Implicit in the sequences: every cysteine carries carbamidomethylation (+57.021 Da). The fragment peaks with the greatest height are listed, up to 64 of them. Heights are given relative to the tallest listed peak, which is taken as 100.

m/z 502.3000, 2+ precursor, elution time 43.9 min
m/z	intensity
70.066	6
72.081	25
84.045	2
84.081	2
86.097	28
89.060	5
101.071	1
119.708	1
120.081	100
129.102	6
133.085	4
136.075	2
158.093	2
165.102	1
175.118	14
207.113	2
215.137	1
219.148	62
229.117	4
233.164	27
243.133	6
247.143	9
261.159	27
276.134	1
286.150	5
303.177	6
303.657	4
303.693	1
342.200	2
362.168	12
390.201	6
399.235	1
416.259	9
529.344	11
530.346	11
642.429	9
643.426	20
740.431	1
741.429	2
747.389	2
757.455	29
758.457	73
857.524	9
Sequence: FVDLLLQR
Conf.: very strong, 99%
Competing matches: none
PTMs: none
Molecular formula: C47H78N12O12
Share of listed intensity explained: 60%
Cleavages seen: 6 of 7
Protein match: Uncharacterized protein (WK57_22430, A0A105NE31)
Measured neutral mass: 1002.585 Da
Order not fixed by the main ion series: F1-V2
Annotation: 72.081 = immonium V | 84.045 = immonium Q-NH3 | 86.097 = immonium L/I | 101.071 = immonium Q | 120.081 = immonium F | 158.093 = y1-NH3+ | 175.118 = y1+ | 219.148 = a2+ | 229.117 = internal DL | 247.143 = b2+ | 286.150 = y2-NH3+ | 303.177 = y2+ | 342.200 = internal DLL | 362.168 = b3+ | 399.235 = y3-NH3+ | 416.259 = y3+ | 529.344 = y4+ | 642.429 = y5+ | 740.431 = y6-NH3+ | 757.455 = y6+

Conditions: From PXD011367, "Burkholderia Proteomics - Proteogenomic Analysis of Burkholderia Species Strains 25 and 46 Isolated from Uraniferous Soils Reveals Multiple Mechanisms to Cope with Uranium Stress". Sampled organism(s): Burkholderia sp. H5.7(2011). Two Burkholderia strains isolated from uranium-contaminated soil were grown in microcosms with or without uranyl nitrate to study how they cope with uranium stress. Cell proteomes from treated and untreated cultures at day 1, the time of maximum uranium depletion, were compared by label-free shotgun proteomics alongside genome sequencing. Conditions of this sample: strain: SRS-46; genome: SAMN08567954; material: cells; treatment: untreated (no uranium); dose: 0 µM uranium; time: 1 day; medium: 4 M medium with 0.04% yeast extract. Protease: trypsin. MS/MS acquired on Q Exactive.